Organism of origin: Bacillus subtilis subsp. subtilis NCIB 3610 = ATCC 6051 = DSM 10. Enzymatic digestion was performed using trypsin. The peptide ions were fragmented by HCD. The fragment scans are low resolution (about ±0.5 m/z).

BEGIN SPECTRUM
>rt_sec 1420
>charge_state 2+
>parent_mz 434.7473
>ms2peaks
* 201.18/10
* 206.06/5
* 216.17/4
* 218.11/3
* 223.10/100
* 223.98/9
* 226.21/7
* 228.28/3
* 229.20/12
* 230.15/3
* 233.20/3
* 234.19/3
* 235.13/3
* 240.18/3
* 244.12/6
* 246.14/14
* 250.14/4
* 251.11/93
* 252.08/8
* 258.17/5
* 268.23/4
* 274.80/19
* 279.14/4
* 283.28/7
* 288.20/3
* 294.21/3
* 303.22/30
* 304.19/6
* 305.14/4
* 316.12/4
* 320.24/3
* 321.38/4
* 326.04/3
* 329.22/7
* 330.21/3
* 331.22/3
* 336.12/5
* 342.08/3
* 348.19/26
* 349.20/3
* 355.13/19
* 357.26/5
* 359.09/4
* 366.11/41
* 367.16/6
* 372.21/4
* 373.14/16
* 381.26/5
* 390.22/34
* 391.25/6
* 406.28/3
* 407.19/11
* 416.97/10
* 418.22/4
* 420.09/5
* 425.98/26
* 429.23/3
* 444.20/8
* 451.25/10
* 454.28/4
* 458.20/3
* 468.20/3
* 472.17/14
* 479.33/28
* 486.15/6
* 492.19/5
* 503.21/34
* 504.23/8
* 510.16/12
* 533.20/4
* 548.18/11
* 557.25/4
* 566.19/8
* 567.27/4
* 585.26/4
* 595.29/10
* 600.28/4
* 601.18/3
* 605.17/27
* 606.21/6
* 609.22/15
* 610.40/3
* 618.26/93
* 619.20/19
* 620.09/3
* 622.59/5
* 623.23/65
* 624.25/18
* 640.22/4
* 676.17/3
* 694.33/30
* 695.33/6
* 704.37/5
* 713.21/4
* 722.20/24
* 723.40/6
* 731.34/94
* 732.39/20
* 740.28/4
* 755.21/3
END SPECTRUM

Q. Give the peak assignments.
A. y(2) (246.14); y(3) (303.22); y(4) (390.22); y(5) (503.21); y(6) (618.26); y(7) (731.34); b(2) (251.11); b(3) (366.11); b(4) (479.33); b(5) (566.19); b(6) (623.23); b(7) (722.20); y(4)-H2O (372.21); y(4)-NH3 (373.14); y(6)-H2O (600.28); b(3)-H2O (348.19); b(5)-H2O (548.18); b(6)-H2O (605.17); a(2) (223.10); a(4) (451.25); a(6) (595.29); precursor-H2O++ (425.98); b(3) isotope (367.16); y(4) isotope (391.25); y(5) isotope (504.23); b(6)-H2O isotope (606.21); y(6) isotope (619.20); b(6) isotope (624.25); y(7) isotope (732.39)

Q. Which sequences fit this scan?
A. HLDISGVK (secure, 99%)

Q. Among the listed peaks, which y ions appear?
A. y2, y3, y4, y5, y6 and y7.